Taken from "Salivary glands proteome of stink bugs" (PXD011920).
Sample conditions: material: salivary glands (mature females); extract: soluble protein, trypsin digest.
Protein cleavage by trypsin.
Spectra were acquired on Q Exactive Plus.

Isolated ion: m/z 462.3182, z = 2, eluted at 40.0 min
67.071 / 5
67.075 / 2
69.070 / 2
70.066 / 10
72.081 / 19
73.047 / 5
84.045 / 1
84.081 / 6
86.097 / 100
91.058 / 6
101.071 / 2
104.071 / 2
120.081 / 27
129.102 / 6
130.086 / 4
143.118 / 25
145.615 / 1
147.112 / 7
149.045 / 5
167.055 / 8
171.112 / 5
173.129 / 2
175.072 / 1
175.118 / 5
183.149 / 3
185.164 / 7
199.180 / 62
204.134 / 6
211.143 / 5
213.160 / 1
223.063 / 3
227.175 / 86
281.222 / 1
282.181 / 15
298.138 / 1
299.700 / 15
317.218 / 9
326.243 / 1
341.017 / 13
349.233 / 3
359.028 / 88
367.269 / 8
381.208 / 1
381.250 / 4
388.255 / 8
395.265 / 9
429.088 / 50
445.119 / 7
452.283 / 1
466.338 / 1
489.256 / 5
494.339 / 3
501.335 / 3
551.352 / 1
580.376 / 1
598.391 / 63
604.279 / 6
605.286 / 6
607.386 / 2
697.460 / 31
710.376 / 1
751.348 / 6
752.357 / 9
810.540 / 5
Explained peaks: 147.112 y1, 204.134 y2, 317.218 y3, 388.255 y4, 501.335 y5, 598.391 y6, 299.700 y6^2+, 697.460 y7, 349.233 y7^2+, 810.540 y8, 227.175 b2, 326.243 b3, 129.102 y1-H2O, 130.086 y1-NH3, 199.180 a2, 143.118 IG-CO internal, 171.112 IG internal, 183.149 PL-CO internal, 185.164 LV-CO internal, 211.143 PL internal, 213.160 LV internal, 282.181 PLA internal, 381.250 VPLA internal, 395.265 PLAI internal, 452.283 PLAIG internal, 70.066 immonium P, 72.081 immonium V, 84.081 immonium K-NH3, 86.097 immonium L/I
Best match: ILVPLAIGK, very high
Mods: none
Chemical formula: C45H82N10O10
Error: +0.3 ppm
Intensity explained: 64%
Observed mass: 922.622 Da